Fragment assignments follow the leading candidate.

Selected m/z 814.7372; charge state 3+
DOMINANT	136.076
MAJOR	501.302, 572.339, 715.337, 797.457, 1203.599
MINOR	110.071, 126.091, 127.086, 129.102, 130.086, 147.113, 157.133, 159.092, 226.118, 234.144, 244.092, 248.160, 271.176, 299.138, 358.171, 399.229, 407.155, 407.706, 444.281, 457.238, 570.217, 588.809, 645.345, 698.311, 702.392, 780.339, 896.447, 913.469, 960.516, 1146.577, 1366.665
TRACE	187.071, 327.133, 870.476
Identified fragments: 147.113 (y1 +K), 234.144 (y2 +S), 444.281 (y4 +PL), 501.302 (y5 +G), 572.339 (y6 +A), 797.457 (y8 +PQ), 399.229 (y8(2+)), 960.516 (y9 +Y), 1146.577 (y11 +GE), 1203.599 (y12 +G), 1366.665 (y13 +Y), 271.176 (b2 +VK(carb)), 715.337 (b7), 358.171 (b7(2+)), 407.706 (b8(2+) +V), 913.469 (b9 +V), 457.238 (b9(2+)), 129.102 (y1-18), 130.086 (y1-17), 127.086 (b2-18(2+)), 698.311 (b7-17), 896.447 (b9-17), 187.071 (int(AD)), 226.118 (int(PQ)), 244.092 (int(GAD)), 299.138 (int(YY-28)), 327.133 (int(YY)), 407.155 (int(YGGE)), 136.076 (Imm-Y)
Proposed sequence: VK(carb)NSGADVVYYGGEYPQAGPLSK
Conf.: uncertain, 45%
Not ruled out: (carb)-VKNSGADVVYYGGEYPQAGPLSK, uncertain, 45%
Species: Streptomyces coelicolor

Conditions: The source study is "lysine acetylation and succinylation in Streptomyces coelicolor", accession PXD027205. The sample was taken from Streptomyces coelicolor. Sample conditions: strain: M145; material: mycelium cells; medium: TSB with 50 mM glucose; time: log phase, 2 days. Proteins were digested with trypsin. Spectra from Q Exactive HF-X, fragmentation method HCD.